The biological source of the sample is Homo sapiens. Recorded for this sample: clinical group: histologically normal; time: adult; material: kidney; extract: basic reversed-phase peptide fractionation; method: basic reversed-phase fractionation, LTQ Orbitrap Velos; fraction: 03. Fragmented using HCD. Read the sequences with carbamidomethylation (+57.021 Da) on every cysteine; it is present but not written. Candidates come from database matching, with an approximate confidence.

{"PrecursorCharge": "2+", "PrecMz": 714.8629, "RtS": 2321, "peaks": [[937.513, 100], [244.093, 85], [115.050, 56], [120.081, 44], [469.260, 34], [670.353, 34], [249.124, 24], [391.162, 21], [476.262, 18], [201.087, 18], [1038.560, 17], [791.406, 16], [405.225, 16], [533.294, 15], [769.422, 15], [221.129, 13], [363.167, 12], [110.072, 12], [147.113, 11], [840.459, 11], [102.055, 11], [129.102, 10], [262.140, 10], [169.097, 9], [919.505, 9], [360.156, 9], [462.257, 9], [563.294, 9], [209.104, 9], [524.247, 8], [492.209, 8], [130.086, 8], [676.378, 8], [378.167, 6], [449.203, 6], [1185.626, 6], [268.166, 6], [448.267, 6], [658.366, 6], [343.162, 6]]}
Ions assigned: 147.113 is y(1) | 262.140 is y(2) | 462.257 is y(4) | 533.294 is y(5) | 670.353 is y(6) | 769.422 is y(7) | 840.459 is y(8) | 937.513 is y(9) | 469.260 is y(9)++ | 1038.560 is y(10) | 1185.626 is y(11) | 115.050 is b(1) | 244.093 is b(2) | 391.162 is b(3) | 492.209 is b(4) | 129.102 is y(1)-H2O | 130.086 is y(1)-NH3 | 919.505 is y(9)-H2O | 363.167 is a(3) | 169.097 is PA internal | 209.104 is HA internal | 221.129 is FT-CO internal | 249.124 is FT internal | 268.166 is PAV internal | 360.156 is EFT-H2O internal | 378.167 is EFT internal | 405.225 is PAVH internal | 476.262 is PAVHA internal | 563.294 is PAVHAS internal | 102.055 is Imm-E | 110.072 is Imm-H | 120.081 is Imm-F
Leading candidate: (carb)-AEFTPAVHASLDK
Estimated confidence: 0.99
PTMs: carbamylation on the N-terminus
Formula: C63H97N17O21
Bonds covered: 11 of 12
Precursor neutral mass: 1427.711 Da
Order not shown by the fragments: S10-L11